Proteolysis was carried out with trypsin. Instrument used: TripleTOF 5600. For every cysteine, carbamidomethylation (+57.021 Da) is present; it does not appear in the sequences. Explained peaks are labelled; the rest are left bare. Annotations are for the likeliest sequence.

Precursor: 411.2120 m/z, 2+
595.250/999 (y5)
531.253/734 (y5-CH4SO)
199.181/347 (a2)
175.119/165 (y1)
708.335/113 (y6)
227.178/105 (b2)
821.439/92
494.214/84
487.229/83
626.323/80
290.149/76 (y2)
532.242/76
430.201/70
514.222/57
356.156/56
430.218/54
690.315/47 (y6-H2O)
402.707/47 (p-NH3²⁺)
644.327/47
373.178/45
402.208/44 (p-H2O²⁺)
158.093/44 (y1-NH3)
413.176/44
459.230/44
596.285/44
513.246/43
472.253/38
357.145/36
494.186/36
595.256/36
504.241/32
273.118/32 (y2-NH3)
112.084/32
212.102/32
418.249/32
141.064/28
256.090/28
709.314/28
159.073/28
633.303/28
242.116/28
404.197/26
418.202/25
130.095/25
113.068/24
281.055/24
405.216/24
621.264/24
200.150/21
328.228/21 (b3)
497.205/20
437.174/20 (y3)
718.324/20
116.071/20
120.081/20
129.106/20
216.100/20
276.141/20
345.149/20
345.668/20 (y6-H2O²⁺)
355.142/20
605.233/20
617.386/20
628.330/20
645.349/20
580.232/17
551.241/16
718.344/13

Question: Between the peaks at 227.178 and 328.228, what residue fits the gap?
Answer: For a gap of 101.050, the match is threonine (T), with residue mass 101.048.

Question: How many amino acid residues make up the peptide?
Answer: A total of 7 residues.

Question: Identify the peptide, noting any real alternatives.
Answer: LITGM[+15.9949]DR, very high

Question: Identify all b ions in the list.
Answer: b2 and b3.

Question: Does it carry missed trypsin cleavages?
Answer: There are none.